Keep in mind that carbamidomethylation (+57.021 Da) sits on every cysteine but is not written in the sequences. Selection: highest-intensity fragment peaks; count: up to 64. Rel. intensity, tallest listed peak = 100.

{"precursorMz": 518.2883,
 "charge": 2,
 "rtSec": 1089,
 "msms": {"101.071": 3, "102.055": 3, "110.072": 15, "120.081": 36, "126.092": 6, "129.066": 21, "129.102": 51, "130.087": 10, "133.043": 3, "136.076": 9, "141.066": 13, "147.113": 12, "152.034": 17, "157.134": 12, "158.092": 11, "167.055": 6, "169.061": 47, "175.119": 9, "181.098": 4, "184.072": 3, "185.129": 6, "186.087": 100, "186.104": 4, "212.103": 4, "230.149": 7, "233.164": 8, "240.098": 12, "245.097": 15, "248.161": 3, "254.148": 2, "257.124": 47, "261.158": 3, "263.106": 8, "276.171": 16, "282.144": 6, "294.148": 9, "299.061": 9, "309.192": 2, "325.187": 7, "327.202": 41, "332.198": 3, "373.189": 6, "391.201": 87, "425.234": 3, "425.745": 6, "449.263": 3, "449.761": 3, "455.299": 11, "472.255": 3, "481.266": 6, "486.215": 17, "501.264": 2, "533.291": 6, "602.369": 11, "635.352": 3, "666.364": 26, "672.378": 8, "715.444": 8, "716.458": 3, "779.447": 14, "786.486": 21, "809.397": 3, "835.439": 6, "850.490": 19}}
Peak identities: Imm-Q at 101.071; Imm-F at 120.081; y1-H2O at 129.102; y1-NH3 at 130.087; y1 at 147.113; int(AL-CO) at 157.134; a2 at 158.092; b2-NH3 at 169.061; int(AL) at 185.129; b2 at 186.087; y2-CH4SO at 230.149; int(LF-CO) at 233.164; b3-NH3 at 240.098; int(PM(ox)) at 245.097; b3 at 257.124; int(LF) at 261.158; int(FK) at 276.171; y2 at 294.148; y3-CH4SO at 327.202; int(ALF) at 332.198; y3-H2O at 373.189; y3 at 391.201; y7 2+ at 425.745; y4-CH4SO at 455.299; y8-NH3 2+ at 481.266; y5-CH4SO at 602.369; y5 at 666.364; y6 at 779.447; y7-CH4SO at 786.486; y7 at 850.490
Top hit: GQALFKPM(ox)K
Reliability: 0.99
Mods: oxidation on M8 | Calculated mass: 1034.5583 Da | Error: +3.6 ppm | Explained intensity: 74% | Backbone bonds with an ion: 6 of 8 | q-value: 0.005 | From protein: Extracellular serine/threonine protein kinase FAM20C (FAM20C, Q8IXL6) | Organism: Homo sapiens

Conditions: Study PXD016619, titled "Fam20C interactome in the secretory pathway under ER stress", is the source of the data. The sample was prepared from Homo sapiens. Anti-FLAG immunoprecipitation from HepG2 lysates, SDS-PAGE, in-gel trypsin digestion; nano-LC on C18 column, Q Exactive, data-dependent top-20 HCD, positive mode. Conditions of this sample: strain: HepG2; material: cells; genotype: FLAG-tagged Fam20C overexpression; extract: anti-FLAG immunoprecipitation, in-gel digest. The digest was prepared with trypsin. Mass spectrometer Q Exactive, fragmentation HCD.